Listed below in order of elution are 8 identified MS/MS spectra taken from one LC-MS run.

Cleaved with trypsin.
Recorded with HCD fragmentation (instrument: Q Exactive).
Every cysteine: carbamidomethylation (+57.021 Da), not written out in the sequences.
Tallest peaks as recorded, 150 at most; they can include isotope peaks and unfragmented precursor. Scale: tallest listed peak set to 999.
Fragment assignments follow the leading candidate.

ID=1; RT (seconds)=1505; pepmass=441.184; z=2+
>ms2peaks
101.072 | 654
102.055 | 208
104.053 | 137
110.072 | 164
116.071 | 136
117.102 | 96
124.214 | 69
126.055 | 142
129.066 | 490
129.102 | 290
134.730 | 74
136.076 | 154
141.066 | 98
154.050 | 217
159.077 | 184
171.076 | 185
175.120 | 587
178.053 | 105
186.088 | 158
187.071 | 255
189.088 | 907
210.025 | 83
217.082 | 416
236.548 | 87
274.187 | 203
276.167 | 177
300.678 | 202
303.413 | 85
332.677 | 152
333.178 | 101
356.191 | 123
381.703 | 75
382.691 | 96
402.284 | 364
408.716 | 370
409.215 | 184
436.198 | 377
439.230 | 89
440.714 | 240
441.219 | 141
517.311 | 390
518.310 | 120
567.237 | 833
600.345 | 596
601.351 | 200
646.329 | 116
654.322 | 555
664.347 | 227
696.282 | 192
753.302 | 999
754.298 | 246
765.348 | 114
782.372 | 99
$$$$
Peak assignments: 175.12 = y1 | 276.17 = y2 | 436.20 = y3 | 567.24 = y4 | 696.28 = y5 | 753.30 = y6 | 129.07 = b2 | 186.09 = b3 | 101.07 = a2 | 102.06 = E immonium | 104.05 = M immonium
Call: GAGEMCTR (secure, 99%)
Calculated mass: 880.3531 Da | Matched intensity: 35% | Cleavages seen: 6 of 7 | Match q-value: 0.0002 | Observed mass: 880.353 Da | Order not fixed by the main ion series: G1-A2

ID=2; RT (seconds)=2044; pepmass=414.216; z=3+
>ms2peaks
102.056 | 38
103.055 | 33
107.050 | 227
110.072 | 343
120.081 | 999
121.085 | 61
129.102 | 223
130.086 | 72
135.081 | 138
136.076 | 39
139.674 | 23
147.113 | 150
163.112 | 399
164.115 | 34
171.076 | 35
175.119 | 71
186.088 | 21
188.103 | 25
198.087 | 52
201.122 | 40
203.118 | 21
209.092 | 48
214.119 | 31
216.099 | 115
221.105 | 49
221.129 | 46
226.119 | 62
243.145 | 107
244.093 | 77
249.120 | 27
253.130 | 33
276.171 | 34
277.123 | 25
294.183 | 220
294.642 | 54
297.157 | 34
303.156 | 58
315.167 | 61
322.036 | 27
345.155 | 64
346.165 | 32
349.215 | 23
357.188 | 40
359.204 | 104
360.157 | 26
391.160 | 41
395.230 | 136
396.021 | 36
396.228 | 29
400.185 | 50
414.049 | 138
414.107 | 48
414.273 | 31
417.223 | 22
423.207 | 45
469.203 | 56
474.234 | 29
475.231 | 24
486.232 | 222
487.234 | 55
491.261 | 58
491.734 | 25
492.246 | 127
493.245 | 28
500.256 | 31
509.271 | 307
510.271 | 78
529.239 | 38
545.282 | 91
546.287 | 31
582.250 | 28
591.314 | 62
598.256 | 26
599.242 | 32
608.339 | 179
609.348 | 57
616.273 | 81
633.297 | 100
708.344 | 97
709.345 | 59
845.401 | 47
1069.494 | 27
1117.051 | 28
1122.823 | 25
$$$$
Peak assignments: 147.11 = y1 | 294.18 = y2 | 395.23 = y3 | 509.27 = y4 | 608.34 = y5 | 243.15 = b2 | 357.19 = b3 | 486.23 = b4 | 633.30 = b5 | 474.23 = b8^2+ | 129.10 = y1-18 | 130.09 = y1-17 | 276.17 = y2-18 | 491.26 = y4-18 | 492.25 = y4-17 | 591.31 = y5-17 | 226.12 = b2-17 | 469.20 = b4-17 | 616.27 = b5-17 | 188.10 = internal NT-28 | 198.09 = internal NT-18 | 214.12 = internal VN | 216.10 = internal NT | 244.09 = internal NE | 297.16 = internal VNT-18 | 315.17 = internal VNT | 391.16 = internal NEF | 102.06 = E immonium | 120.08 = F immonium | 121.09 = F immonium M+1 | 487.23 = b4 M+1 | 510.27 = y4 M+1 | 609.35 = y5 M+1
Call: NKNEFVNTFK (secure, 99%)
Calculated mass: 1239.6248 Da | Matched intensity: 56% | Cleavages seen: 8 of 9 | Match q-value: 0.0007 | Observed mass: 1239.626 Da | Order not fixed by the main ion series: N1-K2

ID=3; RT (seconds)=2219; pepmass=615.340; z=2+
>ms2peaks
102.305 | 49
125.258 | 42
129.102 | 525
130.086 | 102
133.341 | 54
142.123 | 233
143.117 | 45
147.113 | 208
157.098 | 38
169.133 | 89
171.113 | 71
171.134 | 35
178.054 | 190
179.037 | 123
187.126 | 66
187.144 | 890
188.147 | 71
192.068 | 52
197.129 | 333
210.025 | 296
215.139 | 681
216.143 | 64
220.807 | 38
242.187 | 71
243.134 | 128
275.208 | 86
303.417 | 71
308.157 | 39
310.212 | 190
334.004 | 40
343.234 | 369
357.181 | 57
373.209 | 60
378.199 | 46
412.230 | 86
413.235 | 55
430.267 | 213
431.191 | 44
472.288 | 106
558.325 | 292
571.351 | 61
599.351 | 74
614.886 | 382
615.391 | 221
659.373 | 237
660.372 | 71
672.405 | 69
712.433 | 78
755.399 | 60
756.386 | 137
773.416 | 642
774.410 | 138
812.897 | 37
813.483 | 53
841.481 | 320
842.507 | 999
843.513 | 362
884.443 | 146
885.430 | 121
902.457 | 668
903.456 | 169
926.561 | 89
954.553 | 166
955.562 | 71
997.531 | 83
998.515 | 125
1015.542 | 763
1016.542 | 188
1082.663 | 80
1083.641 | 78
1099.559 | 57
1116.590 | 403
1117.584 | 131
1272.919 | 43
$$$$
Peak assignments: 147.11 = y1 | 343.23 = y3 | 430.27 = y4 | 558.33 = y6 | 659.37 = y7 | 773.42 = y8 | 902.46 = y9 | 1015.54 = y10 | 1116.59 = y11 | 215.14 = b2 | 129.10 = y1-18 | 130.09 = y1-17 | 755.40 = y8-18 | 756.39 = y8-17 | 884.44 = y9-18 | 885.43 = y9-17 | 997.53 = y10-18 | 998.52 = y10-17 | 1099.56 = y11-17 | 197.13 = b2-18 | 310.21 = b3-18 | 187.14 = a2 | 243.13 = internal LE | 188.15 = a2 M+1 | 216.14 = b2 M+1 | 660.37 = y7 M+1 | 903.46 = y9 M+1 | 1016.54 = y10 M+1 | 1117.58 = y11 M+1
Call: ITLENTGASPVK (secure, 99%)
Calculated mass: 1228.6663 Da | Matched intensity: 59% | Cleavages seen: 9 of 11 | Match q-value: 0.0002 | Observed mass: 1228.665 Da | Order not fixed by the main ion series: G7-A8, P10-V11

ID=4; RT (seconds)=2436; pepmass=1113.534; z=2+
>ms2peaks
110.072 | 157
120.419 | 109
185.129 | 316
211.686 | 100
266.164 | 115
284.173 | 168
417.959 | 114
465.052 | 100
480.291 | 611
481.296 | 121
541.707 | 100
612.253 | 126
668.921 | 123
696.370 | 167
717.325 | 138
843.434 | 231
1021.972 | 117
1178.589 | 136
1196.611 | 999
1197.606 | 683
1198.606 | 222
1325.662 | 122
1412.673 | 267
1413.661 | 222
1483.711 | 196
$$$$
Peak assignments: 284.17 = y2 | 480.29 = y4 | 696.37 = y6 | 843.43 = y7 | 1196.61 = y10 | 1325.66 = y11 | 1412.67 = y12 | 1483.71 = y13 | 185.13 = b2 | 1178.59 = y10-18 | 717.33 = internal PQQFSE | 110.07 = H immonium | 481.30 = y4 M+1 | 1197.61 = y10 M+1 | 1198.61 = y10 M+2
Call: LALNDDTASEPQQFSEPVHK (probable, 90%)
Calculated mass: 2225.0600 Da | Matched intensity: 79% | Cleavages seen: 9 of 19 | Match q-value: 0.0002 | Observed mass: 2225.053 Da | Order not fixed by the main ion series: L1-A2, L3-T7, P11-Q13, S15-E16, P17-V18, H19-K20

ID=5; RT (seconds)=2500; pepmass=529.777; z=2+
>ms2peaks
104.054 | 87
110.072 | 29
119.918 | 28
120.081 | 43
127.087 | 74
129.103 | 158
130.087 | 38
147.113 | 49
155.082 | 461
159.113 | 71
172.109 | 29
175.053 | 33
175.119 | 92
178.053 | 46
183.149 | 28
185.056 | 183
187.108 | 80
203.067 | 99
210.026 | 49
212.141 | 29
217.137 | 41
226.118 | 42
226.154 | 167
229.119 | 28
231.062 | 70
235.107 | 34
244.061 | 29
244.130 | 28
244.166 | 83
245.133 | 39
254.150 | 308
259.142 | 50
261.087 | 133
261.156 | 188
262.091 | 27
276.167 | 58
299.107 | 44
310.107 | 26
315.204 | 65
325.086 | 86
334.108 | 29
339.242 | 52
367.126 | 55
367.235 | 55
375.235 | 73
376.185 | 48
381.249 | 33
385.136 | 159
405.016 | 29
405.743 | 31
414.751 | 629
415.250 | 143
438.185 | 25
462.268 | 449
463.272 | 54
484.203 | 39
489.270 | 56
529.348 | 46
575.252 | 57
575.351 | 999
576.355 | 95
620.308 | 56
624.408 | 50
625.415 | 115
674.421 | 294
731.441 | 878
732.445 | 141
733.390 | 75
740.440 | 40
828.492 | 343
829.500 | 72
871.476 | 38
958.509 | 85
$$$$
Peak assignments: 175.12 = y1 | 276.17 = y2 | 375.24 = y3 | 462.27 = y4 | 575.35 = y5 | 674.42 = y6 | 731.44 = y7 | 828.49 = y8 | 414.75 = y8^2+ | 231.06 = b2 | 385.14 = b4 | 484.20 = b5 | 259.14 = y2-17 | 405.74 = y8-18^2+ | 310.11 = b3-18 | 367.13 = b4-18 | 203.07 = a2 | 127.09 = internal PG-28 | 155.08 = internal PG | 159.11 = internal SV-28 | 187.11 = internal SV | 254.15 = internal PGV | 367.24 = internal PGVL | 415.25 = y8^2+ M+1 | 463.27 = y4 M+1 | 576.36 = y5 M+1 | 732.45 = y7 M+1 | 829.50 = y8 M+1
Call: DDPGVLSVTR (secure, 99%)
Calculated mass: 1057.5404 Da | Matched intensity: 69% | Cleavages seen: 8 of 9 | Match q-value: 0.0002 | Observed mass: 1057.539 Da | Order not fixed by the main ion series: none

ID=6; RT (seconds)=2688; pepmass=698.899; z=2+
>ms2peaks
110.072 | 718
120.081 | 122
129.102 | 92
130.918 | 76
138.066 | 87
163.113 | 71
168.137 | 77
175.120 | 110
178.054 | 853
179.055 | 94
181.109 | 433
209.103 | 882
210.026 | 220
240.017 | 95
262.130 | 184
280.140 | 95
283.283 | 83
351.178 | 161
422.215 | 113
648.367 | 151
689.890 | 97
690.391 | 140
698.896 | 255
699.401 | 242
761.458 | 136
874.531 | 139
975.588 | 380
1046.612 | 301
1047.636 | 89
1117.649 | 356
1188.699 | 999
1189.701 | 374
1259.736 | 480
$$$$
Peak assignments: 175.12 = y1 | 648.37 = y6 | 761.46 = y7 | 874.53 = y8 | 975.59 = y9 | 1046.61 = y10 | 1117.65 = y11 | 1188.70 = y12 | 1259.74 = y13 | 209.10 = b2 | 280.14 = b3 | 351.18 = b4 | 422.22 = b5 | 262.13 = b3-18 | 181.11 = a2 | 689.89 = parent-18^2+ | 690.39 = parent-17^2+ | 698.90 = parent^2+ | 110.07 = H immonium | 699.40 = parent^2+ M+1 | 1189.70 = y12 M+1
Call: HAAAATLLTTLASR (secure, 99%)
Calculated mass: 1395.7834 Da | Matched intensity: 77% | Cleavages seen: 9 of 13 | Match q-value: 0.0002 | Observed mass: 1395.783 Da | Order not fixed by the main ion series: T9-S13

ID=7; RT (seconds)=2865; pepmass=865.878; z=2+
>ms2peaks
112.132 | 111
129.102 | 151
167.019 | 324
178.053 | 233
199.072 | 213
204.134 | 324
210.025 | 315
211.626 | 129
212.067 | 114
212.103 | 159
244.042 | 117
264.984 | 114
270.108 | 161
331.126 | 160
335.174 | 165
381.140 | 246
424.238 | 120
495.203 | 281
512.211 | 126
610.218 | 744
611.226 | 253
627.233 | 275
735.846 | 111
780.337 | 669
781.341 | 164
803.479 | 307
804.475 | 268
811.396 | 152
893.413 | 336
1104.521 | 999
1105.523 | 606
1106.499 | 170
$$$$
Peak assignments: 204.13 = y2 | 335.17 = y3 | 495.20 = y4 | 780.34 = y7 | 893.41 = y8 | 1104.52 = y10 | 270.11 = b3 | 627.23 = b6 | 129.10 = y1-18 | 381.14 = b4-18 | 212.10 = internal NP | 331.13 = internal SEN | 781.34 = y7 M+1 | 1105.52 = y10 M+1
Call: [Gln->pyro-Glu]-QASENNPNLGIDCMGK (probable, 90%)
Calculated mass: 1729.7400 Da | Matched intensity: 55% | Cleavages seen: 7 of 15 | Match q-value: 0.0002 | Observed mass: 1729.741 Da | Order not fixed by the main ion series: Q1-S3, E4-N6, P7-N8, G10-D12, G15-K16

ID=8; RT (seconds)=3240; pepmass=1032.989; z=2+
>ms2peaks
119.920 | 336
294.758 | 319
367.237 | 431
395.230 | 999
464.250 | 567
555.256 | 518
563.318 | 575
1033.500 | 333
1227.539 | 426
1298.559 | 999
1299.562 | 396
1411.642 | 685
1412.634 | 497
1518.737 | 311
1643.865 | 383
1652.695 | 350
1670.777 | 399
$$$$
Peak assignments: 1227.54 = y10 | 1298.56 = y11 | 1411.64 = y12 | 1670.78 = y14 | 395.23 = b4 | 555.26 = b5 | 563.32 = y5-17 | 1299.56 = y11 M+1 | 1412.63 = y12 M+1
Call: [Gln->pyro-Glu]-QAVLCVLAENCDEAAYKK (probable, 90%)
Calculated mass: 2063.9656 Da | Matched intensity: 64% | Cleavages seen: 5 of 17 | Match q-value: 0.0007 | Observed mass: 2063.963 Da | Order not fixed by the main ion series: Q1-L4, E9-K18